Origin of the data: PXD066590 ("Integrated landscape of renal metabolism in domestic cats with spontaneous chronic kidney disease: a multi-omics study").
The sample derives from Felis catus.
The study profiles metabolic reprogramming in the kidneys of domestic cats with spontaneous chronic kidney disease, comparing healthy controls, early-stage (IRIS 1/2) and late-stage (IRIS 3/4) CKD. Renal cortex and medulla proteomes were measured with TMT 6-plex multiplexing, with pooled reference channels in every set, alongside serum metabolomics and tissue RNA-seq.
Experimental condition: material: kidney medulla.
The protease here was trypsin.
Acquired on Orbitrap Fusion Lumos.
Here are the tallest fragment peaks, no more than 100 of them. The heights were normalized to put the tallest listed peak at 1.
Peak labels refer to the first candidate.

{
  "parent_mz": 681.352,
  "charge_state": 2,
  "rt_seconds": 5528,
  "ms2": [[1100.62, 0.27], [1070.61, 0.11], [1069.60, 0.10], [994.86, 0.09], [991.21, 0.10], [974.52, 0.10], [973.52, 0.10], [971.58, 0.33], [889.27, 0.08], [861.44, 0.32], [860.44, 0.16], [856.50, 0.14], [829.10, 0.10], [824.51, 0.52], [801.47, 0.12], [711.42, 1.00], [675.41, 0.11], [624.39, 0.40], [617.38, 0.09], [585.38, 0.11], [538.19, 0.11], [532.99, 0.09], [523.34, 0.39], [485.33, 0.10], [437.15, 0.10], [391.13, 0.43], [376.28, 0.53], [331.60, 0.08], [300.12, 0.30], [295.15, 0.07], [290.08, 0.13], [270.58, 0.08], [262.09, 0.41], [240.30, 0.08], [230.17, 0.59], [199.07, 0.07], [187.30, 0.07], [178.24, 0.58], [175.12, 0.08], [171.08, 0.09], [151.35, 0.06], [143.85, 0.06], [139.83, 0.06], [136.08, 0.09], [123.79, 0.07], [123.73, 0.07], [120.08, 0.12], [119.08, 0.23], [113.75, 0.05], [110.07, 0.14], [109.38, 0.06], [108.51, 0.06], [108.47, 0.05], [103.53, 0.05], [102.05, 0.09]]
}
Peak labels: 376.28 is y(1), 523.34 is y(2), 624.39 is y(3), 711.42 is y(4), 824.51 is y(5), 971.58 is y(6), 1100.62 is y(7), 262.09 is b(2), 391.13 is b(3), 538.19 is b(4), 290.08 is int C(cam)E, 437.15 is int C(cam)EF, 102.05 is immonium E, 120.08 is immonium F, 230.17 is intact tag
First choice: TC(cam)EFLSTFK(tmt)
How sure: 0.99
Chemical formula: C59[13C]4H97N12[15N]O18S; Matched intensity: 54%; Bond coverage: 7 of 8; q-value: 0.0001; Stretches of unproven order: T1-C2